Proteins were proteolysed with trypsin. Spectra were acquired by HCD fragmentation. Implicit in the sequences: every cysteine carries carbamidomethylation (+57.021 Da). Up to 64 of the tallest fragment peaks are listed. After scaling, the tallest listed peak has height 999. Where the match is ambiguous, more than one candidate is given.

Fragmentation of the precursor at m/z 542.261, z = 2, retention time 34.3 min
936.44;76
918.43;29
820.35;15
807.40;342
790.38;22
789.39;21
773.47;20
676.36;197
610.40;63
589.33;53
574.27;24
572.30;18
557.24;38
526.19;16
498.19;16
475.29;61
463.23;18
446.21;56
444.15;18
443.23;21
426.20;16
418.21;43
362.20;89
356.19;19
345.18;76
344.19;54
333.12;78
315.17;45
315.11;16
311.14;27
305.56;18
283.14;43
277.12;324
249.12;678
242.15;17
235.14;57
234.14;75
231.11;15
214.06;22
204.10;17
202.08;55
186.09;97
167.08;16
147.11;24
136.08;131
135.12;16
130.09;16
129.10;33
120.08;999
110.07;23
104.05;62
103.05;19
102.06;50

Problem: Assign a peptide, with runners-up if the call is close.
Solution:
* FEMSNLQSK (prob. 99%)

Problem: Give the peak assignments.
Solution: 102.06 -> Imm-E, 104.05 -> Imm-M, 120.08 -> Imm-F, 129.10 -> y1-H2O, 130.09 -> y1-NH3, 147.11 -> y1, 202.08 -> int(SN), 234.14 -> y2, 242.15 -> int(LQ), 249.12 -> a2, 277.12 -> b2, 315.11 -> int(MSN-H2O), 315.17 -> int(SNL), 333.12 -> int(MSN), 344.19 -> y3-H2O, 345.18 -> y3-NH3, 356.19 -> int(NLQ), 362.20 -> y3, 443.23 -> int(SNLQ), 446.21 -> int(MSNL), 475.29 -> y4, 572.30 -> y5-NH3, 589.33 -> y5, 676.36 -> y6, 789.39 -> y7-H2O, 790.38 -> y7-NH3, 807.40 -> y7, 918.43 -> y8-H2O, 936.44 -> y8

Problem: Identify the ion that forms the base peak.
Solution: The peak at m/z 120.08 is assigned to Imm-F, which represents the immonium ion of phenylalanine.